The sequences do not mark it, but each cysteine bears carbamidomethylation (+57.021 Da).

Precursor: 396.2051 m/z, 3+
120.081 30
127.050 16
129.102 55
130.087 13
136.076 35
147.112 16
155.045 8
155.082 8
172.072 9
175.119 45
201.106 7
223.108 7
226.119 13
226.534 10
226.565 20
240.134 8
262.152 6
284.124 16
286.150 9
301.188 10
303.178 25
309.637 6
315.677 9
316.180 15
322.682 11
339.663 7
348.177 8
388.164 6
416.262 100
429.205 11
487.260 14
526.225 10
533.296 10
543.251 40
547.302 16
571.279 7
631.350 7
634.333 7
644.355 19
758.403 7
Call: GNEKNPMLQR
Match confidence: 99%
Elemental formula: C48H83N17O16S | Error: +0.9 ppm | Intensity explained: 46% | Backbone bonds with an ion: 7 of 9 | Order taken from the database: G1-N2, E3-K4
Marked peaks:
120.081 30 ?
127.050 16 ?
129.102 55 ?
130.087 13 ?
136.076 35 ?
147.112 16 ?
155.045 8 b2-NH3
155.082 8 ?
172.072 9 b2
175.119 45 y1
201.106 7 ?
223.108 7 ?
226.119 13 ?
226.534 10 ?
226.565 20 ?
240.134 8 ?
262.152 6 ?
284.124 16 ?
286.150 9 y2-NH3
301.188 10 ?
303.178 25 y2
309.637 6 ?
315.677 9 ?
316.180 15 ?
322.682 11 y5++
339.663 7 ?
348.177 8 ?
388.164 6 ?
416.262 100 y3
429.205 11 b4
487.260 14 ?
526.225 10 b5-NH3
533.296 10 ?
543.251 40 b5
547.302 16 y4
571.279 7 ?
631.350 7 ?
634.333 7 ?
644.355 19 y5
758.403 7 y6

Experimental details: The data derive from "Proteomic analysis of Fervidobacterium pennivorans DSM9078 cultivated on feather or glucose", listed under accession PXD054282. Source species: Fervidobacterium pennivorans DSM 9078. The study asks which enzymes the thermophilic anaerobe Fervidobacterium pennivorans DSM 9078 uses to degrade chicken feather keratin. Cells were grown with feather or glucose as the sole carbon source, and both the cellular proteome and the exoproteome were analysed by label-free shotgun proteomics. Sample details: strain: DSM 9078; genome: CP003260. enzyme=trypsin. Data were collected on Orbitrap Exploris 480.